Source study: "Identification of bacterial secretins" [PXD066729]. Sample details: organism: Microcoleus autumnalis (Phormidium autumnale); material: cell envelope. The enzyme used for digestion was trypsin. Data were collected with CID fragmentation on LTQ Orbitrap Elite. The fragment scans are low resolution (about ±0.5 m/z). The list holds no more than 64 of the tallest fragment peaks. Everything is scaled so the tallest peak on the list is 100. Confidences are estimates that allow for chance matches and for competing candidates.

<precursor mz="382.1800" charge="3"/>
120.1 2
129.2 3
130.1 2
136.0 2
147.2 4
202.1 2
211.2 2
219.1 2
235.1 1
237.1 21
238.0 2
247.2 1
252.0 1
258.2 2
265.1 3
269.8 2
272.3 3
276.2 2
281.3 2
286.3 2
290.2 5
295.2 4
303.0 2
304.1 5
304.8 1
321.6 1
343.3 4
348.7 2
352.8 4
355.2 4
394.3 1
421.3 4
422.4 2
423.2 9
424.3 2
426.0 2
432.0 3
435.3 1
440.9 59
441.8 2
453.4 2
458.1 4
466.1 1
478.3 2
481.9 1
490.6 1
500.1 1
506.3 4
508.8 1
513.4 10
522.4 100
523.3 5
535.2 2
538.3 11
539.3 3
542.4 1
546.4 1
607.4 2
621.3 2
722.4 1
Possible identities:
#1 TYRGEDFEK, probability 99%
Modifications: none
Calculated monoisotopic mass: 1143.5197 Da
Precursor error: -1.3 ppm
Intensity explained: 75%
Bonds covered: 8 of 8
From protein: Lipoprotein (MXAN_5683, Q1D0K2)
Position in protein: 122-130
Observed mass: 1143.518 Da
Order taken from the database: none
Fragment ions:
120.1 2 "unassigned"
129.2 3 "y1-H2O"
130.1 2 "unassigned"
136.0 2 "unassigned"
147.2 4 "y1"
202.1 2 "unassigned"
211.2 2 "unassigned"
219.1 2 "unassigned"
235.1 1 "unassigned"
237.1 21 "a2"
238.0 2 "unassigned"
247.2 1 "unassigned"
252.0 1 "unassigned"
258.2 2 "y2-H2O"
265.1 3 "b2"
269.8 2 "unassigned"
272.3 3 "unassigned"
276.2 2 "y2"
281.3 2 "unassigned"
286.3 2 "unassigned"
290.2 5 "unassigned"
295.2 4 "b5-H2O^2"
303.0 2 "unassigned"
304.1 5 "b5^2"
304.8 1 "unassigned"
321.6 1 "unassigned"
343.3 4 "unassigned"
348.7 2 "unassigned"
352.8 4 "unassigned"
355.2 4 "unassigned"
394.3 1 "unassigned"
421.3 4 "b3"
422.4 2 "b3+i"
423.2 9 "y3"
424.3 2 "y3+i"
426.0 2 "unassigned"
432.0 3 "unassigned"
435.3 1 "unassigned"
440.9 59 "y7^2"
441.8 2 "unassigned"
453.4 2 "unassigned"
458.1 4 "unassigned"
466.1 1 "unassigned"
478.3 2 "b4"
481.9 1 "unassigned"
490.6 1 "unassigned"
500.1 1 "unassigned"
506.3 4 "unassigned"
508.8 1 "unassigned"
513.4 10 "y8-H2O^2"
522.4 100 "y8^2"
523.3 5 "unassigned"
535.2 2 "unassigned"
538.3 11 "y4"
539.3 3 "y4+i"
542.4 1 "unassigned"
546.4 1 "unassigned"
607.4 2 "b5"
621.3 2 "unassigned"
722.4 1 "unassigned"